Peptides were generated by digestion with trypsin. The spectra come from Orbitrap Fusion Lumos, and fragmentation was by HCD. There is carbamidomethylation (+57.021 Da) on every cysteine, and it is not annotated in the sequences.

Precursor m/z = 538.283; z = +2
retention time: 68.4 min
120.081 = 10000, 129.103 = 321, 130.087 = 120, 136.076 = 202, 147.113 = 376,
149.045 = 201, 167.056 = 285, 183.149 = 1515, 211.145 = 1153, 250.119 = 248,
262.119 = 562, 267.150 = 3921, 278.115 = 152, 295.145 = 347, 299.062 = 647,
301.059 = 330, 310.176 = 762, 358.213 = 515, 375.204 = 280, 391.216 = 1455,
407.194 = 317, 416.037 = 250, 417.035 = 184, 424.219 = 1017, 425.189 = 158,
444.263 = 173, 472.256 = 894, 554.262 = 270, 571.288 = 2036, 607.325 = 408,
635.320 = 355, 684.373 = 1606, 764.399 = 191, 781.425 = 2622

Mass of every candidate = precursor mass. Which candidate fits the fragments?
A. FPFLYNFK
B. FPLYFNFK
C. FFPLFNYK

C fits best.

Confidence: 0.99
Ion assignments:
120.081 → Imm-F
267.150 → a2
781.425 → y6
571.288 → y4
684.373 → y5
183.149 → PL-28 internal
391.216 → y6^2+
211.145 → PL internal
424.219 → y3
472.256 → PLFN internal
310.176 → y2
262.119 → FN internal
358.213 → FPL internal
147.113 → y1
635.320 → PLFNY internal
295.145 → b2
129.103 → y1-18
407.194 → y3-17
375.204 → LFN internal
554.262 → y4-17
250.119 → NY-28 internal
136.076 → Imm-Y
764.399 → y6-17
278.115 → NY internal
130.087 → y1-17